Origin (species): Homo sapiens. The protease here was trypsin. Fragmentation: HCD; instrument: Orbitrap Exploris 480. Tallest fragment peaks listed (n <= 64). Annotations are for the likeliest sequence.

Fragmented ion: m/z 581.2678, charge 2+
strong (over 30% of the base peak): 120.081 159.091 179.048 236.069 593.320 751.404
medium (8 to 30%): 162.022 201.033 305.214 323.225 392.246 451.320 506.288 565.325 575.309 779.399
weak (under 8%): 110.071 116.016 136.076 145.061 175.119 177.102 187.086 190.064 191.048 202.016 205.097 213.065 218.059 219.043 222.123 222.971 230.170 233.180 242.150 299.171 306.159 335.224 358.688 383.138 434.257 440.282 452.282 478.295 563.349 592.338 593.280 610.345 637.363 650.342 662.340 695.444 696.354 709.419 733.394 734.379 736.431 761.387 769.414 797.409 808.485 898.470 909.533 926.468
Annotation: y1 +C(cam) at 179.05, y2 +G at 236.07, y3 +F at 383.14, b1 +(tmtpro)-S at 392.25, b2 +N at 506.29, b3 +S at 593.32, b4 +W at 779.40, b5 +F at 926.47, y2-H2O at 218.06, b3-H2O at 575.31, b4-H2O at 761.39, a2 at 478.30, a3 at 565.33, a4 at 751.40, a5 at 898.47, internal FG-CO at 177.10, internal FG at 205.10, immonium F at 120.08, immonium W at 159.09, whole tag at 305.21
Match: (tmtpro)-SNSWFGC(cam)
Match confidence: very high, 98%
Modified residues: a TMTpro tag on the N-terminus and carbamidomethylation on C7; Bonds covered: 6 of 6; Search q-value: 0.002; Species: Homo sapiens; Precursor neutral mass: 1160.521 Da